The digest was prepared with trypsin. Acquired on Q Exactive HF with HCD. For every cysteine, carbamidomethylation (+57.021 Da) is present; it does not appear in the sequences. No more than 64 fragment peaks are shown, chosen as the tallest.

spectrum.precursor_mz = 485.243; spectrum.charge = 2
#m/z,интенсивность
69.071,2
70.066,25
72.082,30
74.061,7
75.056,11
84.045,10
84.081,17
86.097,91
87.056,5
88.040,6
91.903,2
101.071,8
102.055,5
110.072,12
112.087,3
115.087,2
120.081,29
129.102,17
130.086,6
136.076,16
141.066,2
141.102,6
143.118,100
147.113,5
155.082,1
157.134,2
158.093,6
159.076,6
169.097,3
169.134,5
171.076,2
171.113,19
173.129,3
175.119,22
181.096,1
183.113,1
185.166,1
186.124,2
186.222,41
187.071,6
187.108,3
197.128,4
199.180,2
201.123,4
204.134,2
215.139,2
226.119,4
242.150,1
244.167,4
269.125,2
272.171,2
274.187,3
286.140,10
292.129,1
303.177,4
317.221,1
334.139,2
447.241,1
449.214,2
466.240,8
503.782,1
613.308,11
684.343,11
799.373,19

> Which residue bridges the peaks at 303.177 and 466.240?
The residue matching the gap of 163.063 is tyrosine (Y), residue mass 163.063.

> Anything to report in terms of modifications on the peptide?
No, none to report.

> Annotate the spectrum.
imm Q-NH3 = 84.045; imm L/I = 86.097; imm D = 88.040; imm Q = 101.071; imm R-NH3 = 112.087; imm F = 120.081; imm Y = 136.076; a2 = 143.118; y1-NH3 = 158.093; int DA-CO = 159.076; b2 = 171.113; y1 = 175.119; int DA = 187.071; b3 = 286.140; int YQ = 292.129; y2 = 303.177; int DAF = 334.139; y3-NH3 = 449.214; y3 = 466.240; y4 = 613.308; y5 = 684.343; y6 = 799.373

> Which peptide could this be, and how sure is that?
GIDAFYQR
Probability correct: 0.99
Competing matches: nothing close

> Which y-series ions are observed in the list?
y1, y2, y3, y4, y5 and y6.

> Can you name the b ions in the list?
b2 and b3.

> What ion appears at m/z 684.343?
m/z 684.343, ion y5, the last 5 residues (AFYQR), charge 1+.